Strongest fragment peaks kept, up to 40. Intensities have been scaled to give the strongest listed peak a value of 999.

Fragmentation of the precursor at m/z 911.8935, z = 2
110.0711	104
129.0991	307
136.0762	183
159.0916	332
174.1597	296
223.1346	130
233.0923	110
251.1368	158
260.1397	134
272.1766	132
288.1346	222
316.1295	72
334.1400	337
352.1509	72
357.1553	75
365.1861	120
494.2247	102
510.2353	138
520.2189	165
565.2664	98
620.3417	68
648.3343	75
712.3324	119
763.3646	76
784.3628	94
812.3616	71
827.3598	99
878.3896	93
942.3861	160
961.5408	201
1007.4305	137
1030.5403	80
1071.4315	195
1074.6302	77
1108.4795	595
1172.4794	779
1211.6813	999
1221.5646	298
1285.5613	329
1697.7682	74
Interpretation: YSTWITEDDFAEM(+15.99)AK, high, 99%
Modified residues: oxidation on M13; Monoisotopic mass: 1821.7767 Da; Precursor mass error: -2.3 ppm; Intensity explained: 61%; Observed mass: 1821.772 Da
Ion assignments:
ion	m/z
imm Y	136.0762
imm W	159.0916
b(2)-H2O	233.0923
internal-TW-CO	260.1397
internal-TW	288.1346
b(3)-H2O	334.1400
b(3)	352.1509
y(3)	365.1861
y(4)	494.2247
b(4)-H2O	520.2189
y(5)	565.2664
y(6)-CH4SO	648.3343
y(6)	712.3324
y(7)-CH4SO	763.3646
y(7)	827.3598
y(8)-CH4SO	878.3896
y(8)	942.3861
y(9)-CH4SO	1007.4305
y(9)	1071.4315
y(10)-CH4SO	1108.4795
y(10)	1172.4794
y(11)-CH4SO	1221.5646
y(11)	1285.5613

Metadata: The protein sample was treated with trypsin for digestion.